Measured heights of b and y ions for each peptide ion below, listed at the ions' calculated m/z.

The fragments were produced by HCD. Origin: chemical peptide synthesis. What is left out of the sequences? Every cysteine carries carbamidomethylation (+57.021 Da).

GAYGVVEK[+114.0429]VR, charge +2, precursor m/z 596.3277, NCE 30
744.436 | 999 y5
900.526 | 589 y7
645.368 | 500 y4
349.151 | 270 b4
843.505 | 210 y6
532.298 | 140 y8(2+)
175.119 | 120 y1
516.325 | 120 y3
448.219 | 110 b5
1063.589 | 80 y8
292.129 | 70 b3
274.187 | 60 y2
547.287 | 50 b6
450.767 | 40 y7(2+)
129.066 | 20 b2

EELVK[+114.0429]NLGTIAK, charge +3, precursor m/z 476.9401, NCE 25
489.303 | 999 y5
479.788 | 370 y8(2+)
716.430 | 230 y7
602.387 | 190 y6
529.322 | 180 y9(2+)
585.864 | 180 y10(2+)
218.150 | 120 y2
259.092 | 100 b2
432.282 | 100 y4
147.113 | 60 y1
331.234 | 60 y3
372.177 | 50 b3
958.568 | 30 y8
301.697 | 20 y6(2+)
358.719 | 10 y7(2+)
650.385 | 10 y11(2+)
713.383 | 10 b5
827.426 | 10 b6

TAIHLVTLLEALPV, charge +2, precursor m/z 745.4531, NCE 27
215.139 | 999 y2
1162.683 | 270 b11
1275.767 | 120 b12
546.327 | 110 b10(2+)
1091.646 | 110 b10
849.519 | 90 b8
962.603 | 90 b9
581.845 | 60 b11(2+)
635.388 | 60 b6
328.223 | 50 y3
481.805 | 50 b9(2+)
536.319 | 40 b5
736.435 | 40 b7
423.235 | 10 b4

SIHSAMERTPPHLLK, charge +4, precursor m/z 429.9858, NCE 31
147.113 | 999 y1
506.273 | 929 y13(3+)
260.197 | 879 y2
507.245 | 769 b9(2+)
373.281 | 619 y3
611.342 | 619 y10(2+)
690.377 | 569 y12(2+)
646.861 | 310 y11(2+)
338.182 | 290 b3
510.340 | 280 y4
607.393 | 230 y5
604.298 | 210 b11(2+)
201.123 | 200 b2
425.214 | 170 b4
456.721 | 150 b8(2+)
187.144 | 80 y3(2+)
460.587 | 80 y12(3+)
496.251 | 80 b5
555.772 | 80 b10(2+)
704.445 | 80 y6
338.499 | 60 b9(3+)
431.576 | 60 y11(3+)
545.822 | 60 y9(2+)
672.828 | 50 b12(2+)

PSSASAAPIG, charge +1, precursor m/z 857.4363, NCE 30
572.267 | 999 b7
286.176 | 609 y3
501.230 | 470 b6
343.161 | 400 b4
430.193 | 290 b5
357.213 | 230 y4
272.124 | 200 b3
669.320 | 160 b8
185.092 | 130 b2
782.404 | 100 b9
189.123 | 30 y2
515.282 | 20 y6

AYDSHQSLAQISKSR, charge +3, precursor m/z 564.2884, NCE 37
477.278 | 999 y4
590.362 | 629 y5
718.421 | 360 y6
789.458 | 290 y7
989.574 | 220 y9
789.316 | 210 b7
973.437 | 160 b9
390.246 | 150 y3
175.119 | 130 y1
262.151 | 130 y2
702.284 | 110 b6
728.879 | 110 y13(2+)
1117.632 | 110 y10
235.108 | 100 b2
627.849 | 90 y11(2+)
239.143 | 70 y4(2+)
574.226 | 70 b5
671.365 | 50 y12(2+)
1101.496 | 50 b10
295.685 | 40 y5(2+)
350.135 | 40 b3
395.233 | 40 y7(2+)
902.542 | 40 y8
559.320 | 30 y10(2+)
359.714 | 20 y6(2+)
451.704 | 20 b8(2+)
495.291 | 20 y9(2+)

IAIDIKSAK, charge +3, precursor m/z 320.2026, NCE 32
305.182 | 999 y3
661.388 | 979 y6
433.277 | 619 y4
185.128 | 440 b2
147.113 | 380 y1
546.361 | 310 y5
218.150 | 220 y2
273.684 | 130 y5(2+)
331.198 | 80 y6(2+)
387.740 | 80 y7(2+)

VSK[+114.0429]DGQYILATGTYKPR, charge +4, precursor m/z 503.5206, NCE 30
503.788 | 999 y9(2+)
447.246 | 559 y8(2+)
411.727 | 410 y7(2+)
560.330 | 250 y10(2+)
822.447 | 250 y7
721.399 | 220 y6
893.484 | 200 y8
729.353 | 130 b6
892.416 | 130 b7
563.330 | 110 y4
641.861 | 110 y11(2+)
361.203 | 100 y6(2+)
272.172 | 90 y2
1006.568 | 90 y9
400.267 | 70 y3
664.378 | 70 y5
187.108 | 50 b2
791.915 | 40 y14(2+)
332.692 | 30 y5(2+)
365.180 | 30 b6(2+)
429.246 | 30 b3
446.712 | 30 b7(2+)
544.273 | 30 b4
608.992 | 30 y15(3+)
175.119 | 20 y1
301.151 | 20 b5(2+)
638.002 | 20 y16(3+)
734.401 | 20 y13(2+)
1005.500 | 20 b8
282.169 | 10 y4(2+)
336.194 | 10 y9(3+)
601.294 | 10 b5

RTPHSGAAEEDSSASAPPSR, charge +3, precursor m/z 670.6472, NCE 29
456.257 | 999 y4
614.326 | 649 y6
619.773 | 470 b12(2+)
685.363 | 460 y7
454.223 | 430 b9(2+)
576.257 | 400 b11(2+)
518.744 | 380 b10(2+)
527.294 | 330 y5
772.395 | 280 y8
389.701 | 270 b8(2+)
742.324 | 270 b15(2+)
663.289 | 250 b13(2+)
698.808 | 230 b14(2+)
974.454 | 230 y10
778.395 | 150 b8
228.632 | 110 y4(2+)
859.427 | 100 y9
354.183 | 90 b7(2+)
907.438 | 90 b9
492.268 | 70 b4
777.843 | 70 b16(2+)
1103.496 | 70 y11
258.156 | 60 b2